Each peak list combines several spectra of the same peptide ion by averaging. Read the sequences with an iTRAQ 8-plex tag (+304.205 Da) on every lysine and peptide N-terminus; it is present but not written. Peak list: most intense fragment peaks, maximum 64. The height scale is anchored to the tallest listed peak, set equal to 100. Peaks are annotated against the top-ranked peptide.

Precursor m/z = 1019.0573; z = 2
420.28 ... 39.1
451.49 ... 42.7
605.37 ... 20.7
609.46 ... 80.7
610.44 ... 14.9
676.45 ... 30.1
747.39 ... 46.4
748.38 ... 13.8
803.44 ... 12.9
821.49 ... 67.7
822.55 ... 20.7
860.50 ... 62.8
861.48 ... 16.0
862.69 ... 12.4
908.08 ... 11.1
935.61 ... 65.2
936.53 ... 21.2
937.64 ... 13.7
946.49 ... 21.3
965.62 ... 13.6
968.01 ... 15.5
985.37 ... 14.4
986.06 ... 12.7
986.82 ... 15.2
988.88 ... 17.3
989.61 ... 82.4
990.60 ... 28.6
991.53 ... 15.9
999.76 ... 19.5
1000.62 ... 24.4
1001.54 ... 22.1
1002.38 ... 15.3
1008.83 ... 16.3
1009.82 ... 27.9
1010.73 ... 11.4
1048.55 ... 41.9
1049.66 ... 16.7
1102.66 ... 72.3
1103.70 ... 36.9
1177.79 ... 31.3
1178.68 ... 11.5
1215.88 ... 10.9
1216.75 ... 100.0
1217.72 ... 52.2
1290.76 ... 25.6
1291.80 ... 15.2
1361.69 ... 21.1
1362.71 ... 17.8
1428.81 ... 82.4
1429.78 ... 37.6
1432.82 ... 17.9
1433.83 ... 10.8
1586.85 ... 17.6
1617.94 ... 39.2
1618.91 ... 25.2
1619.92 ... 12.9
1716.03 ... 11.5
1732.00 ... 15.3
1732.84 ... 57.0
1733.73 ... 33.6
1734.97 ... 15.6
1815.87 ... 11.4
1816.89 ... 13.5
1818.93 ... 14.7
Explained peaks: y1 451.49; y3 609.46; y5 821.49; y6 935.61; y7 1048.55; y8 1177.79; y9 1290.76; y10 1361.69; y11 1432.82; y13 1617.94; b1 420.28; b3 605.37; b4 676.45; b5 747.39; b6 860.50; b7 989.61; b8 1102.66; b9 1216.75; b11 1428.81; b13 1586.85; y5-H2O 803.44; y3 13C 610.44; b5 13C 748.38; y5 13C 822.55; b6 13C 861.48; y6 13C 936.53; b7 13C 990.60; y7 13C 1049.66; b8 13C 1103.70; y8 13C 1178.68; b9 13C 1217.72; y9 13C 1291.80; y10 13C 1362.71; b11 13C 1429.78; y11 13C 1433.83; y13 13C 1618.91
Potential peptides:
#1 DANAALEINPDSAK - confident, 99%
Elemental formula: C73[13C]14H145N23[15N]2O30
Calculated monoisotopic mass: 2036.1000 Da
Share of listed intensity explained: 73%
Backbone bonds with an ion: 10 of 13
From protein: FAM10 family protein At4g22670 (At4g22670, Q93YR3)
Residues: 179-192
Organism: Arabidopsis thaliana

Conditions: Organism: Arabidopsis thaliana. The technique used to fragment the peptides was CID. Fragments were measured at unit resolution, so match them within 0.5 m/z.